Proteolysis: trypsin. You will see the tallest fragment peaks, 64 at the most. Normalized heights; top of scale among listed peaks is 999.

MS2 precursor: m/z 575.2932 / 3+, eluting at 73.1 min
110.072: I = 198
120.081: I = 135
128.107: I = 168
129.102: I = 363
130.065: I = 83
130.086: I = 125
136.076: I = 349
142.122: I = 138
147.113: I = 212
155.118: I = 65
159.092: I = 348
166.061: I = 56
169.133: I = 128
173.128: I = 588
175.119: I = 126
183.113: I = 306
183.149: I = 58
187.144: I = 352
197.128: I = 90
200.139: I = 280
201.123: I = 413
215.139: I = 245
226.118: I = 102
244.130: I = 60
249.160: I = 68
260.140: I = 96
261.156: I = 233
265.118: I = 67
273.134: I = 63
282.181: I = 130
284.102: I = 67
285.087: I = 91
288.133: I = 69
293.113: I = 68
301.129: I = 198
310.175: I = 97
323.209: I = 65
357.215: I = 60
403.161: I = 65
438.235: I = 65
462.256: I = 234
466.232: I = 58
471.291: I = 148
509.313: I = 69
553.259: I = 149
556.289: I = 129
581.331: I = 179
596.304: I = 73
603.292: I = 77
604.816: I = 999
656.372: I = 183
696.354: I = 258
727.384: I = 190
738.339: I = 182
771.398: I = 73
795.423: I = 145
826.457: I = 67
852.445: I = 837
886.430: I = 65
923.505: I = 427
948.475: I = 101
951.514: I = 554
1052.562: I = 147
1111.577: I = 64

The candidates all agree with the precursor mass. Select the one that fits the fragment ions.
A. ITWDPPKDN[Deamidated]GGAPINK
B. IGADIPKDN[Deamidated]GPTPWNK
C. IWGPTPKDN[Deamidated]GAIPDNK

Result: A, ITWDPPKDN[Deamidated]GGAPINK.

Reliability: high
Peak annotations: 129.102 -> y1-H2O; 130.086 -> y1-NH3; 147.113 -> y1; 159.092 -> imm W; 187.144 -> a2; 197.128 -> b2-H2O; 215.139 -> b2; 226.118 -> internal GAP; 244.130 -> y2-NH3; 261.156 -> y2; 282.181 -> internal API; 323.209 -> internal PPK; 357.215 -> y3-NH3; 403.161 -> internal TWD; 438.235 -> internal DPPK; 471.291 -> y4; 553.259 -> internal PPKDN[Deamidated]; 556.289 -> y11++; 596.304 -> y12-NH3++; 604.816 -> y12++; 656.372 -> y7; 771.398 -> y8; 886.430 -> y9; 1111.577 -> y11